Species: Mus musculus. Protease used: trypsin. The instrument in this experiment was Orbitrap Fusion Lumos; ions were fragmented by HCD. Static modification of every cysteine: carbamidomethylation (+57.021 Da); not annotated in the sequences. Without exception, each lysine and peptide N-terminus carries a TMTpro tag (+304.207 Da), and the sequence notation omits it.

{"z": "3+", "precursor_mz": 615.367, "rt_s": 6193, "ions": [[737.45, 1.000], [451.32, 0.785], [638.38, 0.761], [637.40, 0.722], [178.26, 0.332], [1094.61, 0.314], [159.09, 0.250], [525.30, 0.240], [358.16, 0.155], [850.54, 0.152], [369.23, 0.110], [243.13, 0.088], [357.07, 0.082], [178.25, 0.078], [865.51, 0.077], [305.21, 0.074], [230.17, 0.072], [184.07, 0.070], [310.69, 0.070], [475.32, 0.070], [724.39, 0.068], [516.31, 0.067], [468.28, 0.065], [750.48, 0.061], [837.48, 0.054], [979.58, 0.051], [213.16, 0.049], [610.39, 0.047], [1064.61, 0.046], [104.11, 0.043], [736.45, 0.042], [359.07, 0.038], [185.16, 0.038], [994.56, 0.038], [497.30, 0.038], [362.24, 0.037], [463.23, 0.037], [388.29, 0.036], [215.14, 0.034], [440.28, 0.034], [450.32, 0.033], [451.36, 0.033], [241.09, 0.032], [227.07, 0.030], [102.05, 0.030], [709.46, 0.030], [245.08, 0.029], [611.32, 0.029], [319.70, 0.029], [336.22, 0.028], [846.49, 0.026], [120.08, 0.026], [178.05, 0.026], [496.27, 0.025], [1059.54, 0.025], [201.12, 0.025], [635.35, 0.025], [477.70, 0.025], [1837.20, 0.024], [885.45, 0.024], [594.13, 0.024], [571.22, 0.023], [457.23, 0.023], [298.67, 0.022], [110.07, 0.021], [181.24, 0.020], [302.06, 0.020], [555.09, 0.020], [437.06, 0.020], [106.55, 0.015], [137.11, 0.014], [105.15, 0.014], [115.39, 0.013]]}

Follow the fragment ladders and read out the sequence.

The 3+ precursor ion, m/z 615.367, has neutral mass 1843.079 Da.

Beginning at water plus a proton (19.018), read the y ions from the C-terminus:
y1 451.32: +432.30 = K(+304.21)
y2 637.40: +186.08 = W
y3 750.48: +113.08 = L/I
y4 865.51: +115.03 = D
y5 994.56: +129.05 = E
MH+ - last y ion: 849.53 = a stretch of undetermined residues

The b series is read from the N-terminus and starts from a proton (1.007):
b1 362.24: +361.23 = G with the terminal +304.21
b2 525.30: +163.06 = Y
b3 638.38: +113.08 = L/I
b4 737.45: +99.07 = V
b5 850.54: +113.09 = L/I
b6 979.58: +129.04 = E
b7 1094.61: +115.03 = D
The gap from the last b ion to the whole peptide (MH+, less water) is 731.47, which corresponds to a stretch of undetermined residues

The match is GYIVIEDLWK (calculated mass 1843.074 Da). The masses do not tell L from I, so that choice is not read from the ladders.

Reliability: high
Peak annotations: 102.05 immonium E, 159.09 immonium W, 185.16 int. IV-CO, 213.16 int. IV, 215.14 int. IE-CO, 227.07 int. ED-H2O, 243.13 int. IE, 245.08 int. ED, 305.21 intact tag, 310.69 y2-NH3++, 358.16 int. IED, 362.24 b1, 451.32 y1, 457.23 int. VIED, 497.30 a2, 525.30 b2, 610.39 a3, 637.40 y2, 638.38 b3, 709.46 a4, 737.45 b4, 750.48 y3, 850.54 b5, 865.51 y4, 979.58 b6, 994.56 y5, 1094.61 b7